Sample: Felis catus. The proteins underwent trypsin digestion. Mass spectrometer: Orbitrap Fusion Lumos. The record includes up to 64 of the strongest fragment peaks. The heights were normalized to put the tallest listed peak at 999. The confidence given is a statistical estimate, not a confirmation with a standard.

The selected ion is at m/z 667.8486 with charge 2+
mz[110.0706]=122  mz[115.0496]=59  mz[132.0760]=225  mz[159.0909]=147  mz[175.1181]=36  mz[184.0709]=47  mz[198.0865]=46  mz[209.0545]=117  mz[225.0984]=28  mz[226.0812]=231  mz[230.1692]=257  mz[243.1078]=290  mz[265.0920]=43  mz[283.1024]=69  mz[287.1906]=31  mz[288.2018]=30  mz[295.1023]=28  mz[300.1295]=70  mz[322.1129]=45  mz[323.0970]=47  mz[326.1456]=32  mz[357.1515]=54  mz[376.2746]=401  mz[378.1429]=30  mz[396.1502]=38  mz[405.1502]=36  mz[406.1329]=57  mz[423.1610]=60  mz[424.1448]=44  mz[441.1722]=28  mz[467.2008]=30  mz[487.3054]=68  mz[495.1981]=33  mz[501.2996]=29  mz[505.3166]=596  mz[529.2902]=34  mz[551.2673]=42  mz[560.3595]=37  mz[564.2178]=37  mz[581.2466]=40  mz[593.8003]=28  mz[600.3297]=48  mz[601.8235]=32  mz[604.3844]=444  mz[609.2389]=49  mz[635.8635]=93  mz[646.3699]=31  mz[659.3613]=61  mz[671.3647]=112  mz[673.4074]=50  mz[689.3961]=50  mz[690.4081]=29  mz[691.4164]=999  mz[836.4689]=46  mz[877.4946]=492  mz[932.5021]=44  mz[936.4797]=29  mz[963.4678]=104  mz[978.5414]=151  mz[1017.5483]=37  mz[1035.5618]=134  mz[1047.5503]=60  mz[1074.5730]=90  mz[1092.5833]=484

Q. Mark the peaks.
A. 691.4164 -> y4, 505.3166 -> y2, 877.4946 -> y5, 1092.5833 -> y8, 604.3844 -> y3, 376.2746 -> y1, 243.1078 -> b2, 230.1692 -> whole tag, 226.0812 -> b2-NH3, 978.5414 -> y6, 159.0909 -> Imm-W, 1035.5618 -> y7, 1074.5730 -> y8-H2O, 300.1295 -> b3, 283.1024 -> b3-NH3, 487.3054 -> y2-H2O, 115.0496 -> int GG, 357.1515 -> b4, 673.4074 -> y4-H2O, 1017.5483 -> y7-H2O, 601.8235 -> y9-H2O++, 225.0984 -> b2-H2O, 441.1722 -> b5-NH3

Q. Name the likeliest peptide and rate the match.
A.
  NQGGTWSVEK[TMT6plex] 99%

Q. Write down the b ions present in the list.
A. b2, b3 and b4.